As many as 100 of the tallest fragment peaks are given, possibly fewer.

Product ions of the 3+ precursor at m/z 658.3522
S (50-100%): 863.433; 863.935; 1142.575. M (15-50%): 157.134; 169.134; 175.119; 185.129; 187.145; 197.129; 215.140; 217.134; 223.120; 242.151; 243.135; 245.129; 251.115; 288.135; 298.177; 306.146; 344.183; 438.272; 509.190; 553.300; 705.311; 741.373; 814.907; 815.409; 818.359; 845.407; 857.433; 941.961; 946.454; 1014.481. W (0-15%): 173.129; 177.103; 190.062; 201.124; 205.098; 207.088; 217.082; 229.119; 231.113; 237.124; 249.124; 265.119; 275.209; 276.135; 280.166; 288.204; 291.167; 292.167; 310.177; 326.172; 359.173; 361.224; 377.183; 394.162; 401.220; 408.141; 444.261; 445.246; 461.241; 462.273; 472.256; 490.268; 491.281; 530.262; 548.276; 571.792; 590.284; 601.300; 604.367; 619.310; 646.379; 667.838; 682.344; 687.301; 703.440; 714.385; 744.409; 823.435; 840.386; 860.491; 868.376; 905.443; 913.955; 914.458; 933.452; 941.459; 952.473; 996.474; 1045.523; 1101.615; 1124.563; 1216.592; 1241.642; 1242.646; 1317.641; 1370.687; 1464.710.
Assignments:
y9 1142.575
y7 946.454
a2 157.134
b2 185.129
int PVTYED 705.311
y3 438.272
int TLE 344.183
int GFT 306.146
b3 242.151
y6 845.407
int GFT-H2O 288.135
int PVT 298.177
y4 553.300
int TYED 509.190
int YED 408.141
b5-H2O 472.256
y5 682.344
y10 13C 1242.646
y10 1241.642
y8 1045.523
y2 275.209
y9++ 571.792
int PVTYE 590.284
b5 490.268
int AGFT 377.183
int PVT-H2O 280.166
y11 1370.687
y9-H2O 1124.563
int PVTY 461.241
a5 462.273
int EVP 326.172
int AGF 276.135
b7-H2O 714.385
int TYE 394.162
Proposed sequence: IAGFTLEVPVTYEDYKK
How sure: 0.90
Modifications: none
Protein: DUF4367 domain-containing protein (HMPREF0397_0255, D5RAM0)
Taxon: Fusobacterium nucleatum
Measured neutral mass: 1972.035 Da
Order taken from the database: I1-A2, F4-T5

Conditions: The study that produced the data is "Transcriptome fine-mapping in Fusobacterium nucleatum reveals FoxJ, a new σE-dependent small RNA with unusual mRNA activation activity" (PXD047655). Sample: Fusobacterium nucleatum subsp. nucleatum ATCC 23726. The protein sample was treated with trypsin for digestion. The mass spectrometer used was Orbitrap Fusion, with HCD as the fragmentation method.